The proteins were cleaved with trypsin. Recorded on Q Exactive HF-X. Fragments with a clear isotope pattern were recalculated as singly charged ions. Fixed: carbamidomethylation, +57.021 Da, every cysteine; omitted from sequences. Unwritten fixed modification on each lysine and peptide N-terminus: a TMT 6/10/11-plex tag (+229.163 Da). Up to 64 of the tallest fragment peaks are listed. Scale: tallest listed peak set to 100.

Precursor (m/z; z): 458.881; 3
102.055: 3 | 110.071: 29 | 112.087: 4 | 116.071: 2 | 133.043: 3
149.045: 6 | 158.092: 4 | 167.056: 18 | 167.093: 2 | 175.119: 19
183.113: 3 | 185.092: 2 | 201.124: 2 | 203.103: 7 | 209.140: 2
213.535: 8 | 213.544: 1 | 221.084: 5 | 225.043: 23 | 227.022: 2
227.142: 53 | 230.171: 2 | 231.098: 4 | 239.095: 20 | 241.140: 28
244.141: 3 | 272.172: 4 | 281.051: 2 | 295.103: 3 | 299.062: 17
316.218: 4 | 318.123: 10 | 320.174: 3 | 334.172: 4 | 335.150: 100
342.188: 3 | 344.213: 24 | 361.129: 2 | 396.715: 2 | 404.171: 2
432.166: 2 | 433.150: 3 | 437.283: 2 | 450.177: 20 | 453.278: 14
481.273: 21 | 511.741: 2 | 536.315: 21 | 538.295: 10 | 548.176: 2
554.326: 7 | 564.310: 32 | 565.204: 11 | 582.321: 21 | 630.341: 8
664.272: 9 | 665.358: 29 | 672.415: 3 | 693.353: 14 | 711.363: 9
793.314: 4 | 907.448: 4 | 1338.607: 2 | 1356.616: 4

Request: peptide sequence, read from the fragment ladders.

The 3+ precursor at m/z 458.881 corresponds to a neutral mass of 1373.621 Da.

Series: y; read from: C-terminus; start: water plus a proton (19.018):
y1 175.119: +156.101 = R
y2 335.150: +160.031 = C(+57.02)
y3 450.177: +115.027 = perhaps D
y4 565.204: +115.027 = D
y5 664.272: +99.068 = V
y6 793.314: +129.042 = E
Delta mass, final y ion to intact peptide (MH+): 581.31 = a gap that this step does not resolve

From a start of one proton (1.007), the b ions read from the N-terminal end:
b? 344.213: +343.206 = perhaps N, or G + G, after taking off the terminal +229.16
b? 481.273: +137.060 = H
b? 582.321: +101.048 = T
b? 711.363: +129.042 = E

Reading, N- to C-terminus: [343.206]HTEVD[115.027]CR (unresolved stretches are given as masses).

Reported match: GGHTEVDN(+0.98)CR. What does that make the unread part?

The gap of 343.206 is (+229.16)-GG, calculated 343.206.
The gap of 115.027 is N(+0.98), calculated 115.027.
The peptide's calculated mass is 1373.620 Da.

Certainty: 99%
Assignments: y1 at 175.119 | y2 at 335.150 | y3 at 450.177 | y4 at 565.204 | y5 at 664.272 | y6 at 793.314 | b2 at 344.213 | b3 at 481.273 | b3^2+ at 241.140 | b4 at 582.321 | b5 at 711.363 | y1-17 at 158.092 | y2-17 at 318.123 | y3-18 at 432.166 | y3-17 at 433.150 | y4-17 at 548.176 | b4-18 at 564.310 | b5-18 at 693.353 | b6-18^2+ at 396.715 | b7-18 at 907.448 | b8-18^2+ at 511.741 | a2 at 316.218 | a3 at 453.278 | a4 at 554.326 | internal TE-28 at 203.103 | internal TE at 231.098 | immonium E at 102.055 | immonium H at 110.071 | immonium R-17 at 112.087 | immonium C(cam) at 133.043 | cleaved tag at 230.171